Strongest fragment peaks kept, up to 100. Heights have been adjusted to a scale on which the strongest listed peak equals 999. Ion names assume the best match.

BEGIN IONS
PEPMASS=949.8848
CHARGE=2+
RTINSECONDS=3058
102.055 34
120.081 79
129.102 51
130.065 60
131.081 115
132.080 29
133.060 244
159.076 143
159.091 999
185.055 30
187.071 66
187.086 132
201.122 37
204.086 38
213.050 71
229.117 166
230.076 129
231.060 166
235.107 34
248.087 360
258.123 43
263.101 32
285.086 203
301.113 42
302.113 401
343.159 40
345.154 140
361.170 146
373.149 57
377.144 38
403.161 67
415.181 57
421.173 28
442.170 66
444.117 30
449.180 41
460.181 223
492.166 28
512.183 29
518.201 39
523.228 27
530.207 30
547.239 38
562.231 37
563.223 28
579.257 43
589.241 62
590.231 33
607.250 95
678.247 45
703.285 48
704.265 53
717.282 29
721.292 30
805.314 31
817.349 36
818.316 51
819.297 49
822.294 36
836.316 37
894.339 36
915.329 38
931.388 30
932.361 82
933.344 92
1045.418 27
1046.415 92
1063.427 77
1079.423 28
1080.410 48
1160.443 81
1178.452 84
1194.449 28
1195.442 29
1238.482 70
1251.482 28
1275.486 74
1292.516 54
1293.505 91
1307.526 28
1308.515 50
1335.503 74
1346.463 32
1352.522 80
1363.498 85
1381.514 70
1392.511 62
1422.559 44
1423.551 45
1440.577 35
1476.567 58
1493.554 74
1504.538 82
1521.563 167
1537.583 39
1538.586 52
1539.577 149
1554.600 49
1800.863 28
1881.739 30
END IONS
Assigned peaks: 133.060 y1; 248.087 y2; 361.170 y3; 547.239 y5; 1063.427 y9; 1178.452 y10; 1292.516 y11; 1554.600 y13; 159.076 b2; 345.154 b3; 460.181 b4; 607.250 b5; 721.292 b6; 836.316 b7; 1238.482 b10; 1352.522 b11; 1538.586 b13; 230.076 y2-H2O; 231.060 y2-NH3; 343.159 y3-H2O; 530.207 y5-NH3; 931.388 y8-H2O; 1045.418 y9-H2O; 1046.415 y9-NH3; 523.228 y9-H2O 2+; 1160.443 y10-H2O; 1275.486 y11-NH3; 1422.559 y12-NH3; 1537.583 y13-NH3; 442.170 b4-H2O; 589.241 b5-H2O; 703.285 b6-H2O; 704.265 b6-NH3; 818.316 b7-H2O; 819.297 b7-NH3; 932.361 b8-H2O; 933.344 b8-NH3; 1335.503 b11-NH3; 1392.511 b12-NH3; 1521.563 b13-NH3; 131.081 a2; 579.257 a5; 187.071 internal-GE; 201.122 internal-ID-CO; 229.117 internal-ID; 235.107 internal-DF-CO; 258.123 internal-AW; 263.101 internal-DF; 301.113 internal-NGE; 302.113 internal-WD; 373.149 internal-AWD; 377.144 internal-DFN; 415.181 internal-GEID; 449.180 internal-WDF; 518.201 internal-DNKC(cam); 563.223 internal-WDFN; 102.055 Imm-E; 120.081 Imm-F; 159.091 Imm-W; 1423.551 y12-NH3 iso1
Match: SAWDFNDNKC(cam)NGEIDN
Chance of being right: 99%
PTMs: carbamidomethylation on C10 | Formula: C78H111N23O31S | Calculated mass: 1897.7537 Da | Backbone bonds with an ion: 11 of 15 | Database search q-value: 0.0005 | Measured neutral mass: 1897.755 Da

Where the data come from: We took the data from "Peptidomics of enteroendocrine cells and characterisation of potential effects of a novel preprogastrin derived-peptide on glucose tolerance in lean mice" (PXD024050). The origin of the sample is Mus musculus. The peptides were measured without protease digestion. What were the spectra measured on? Q Exactive.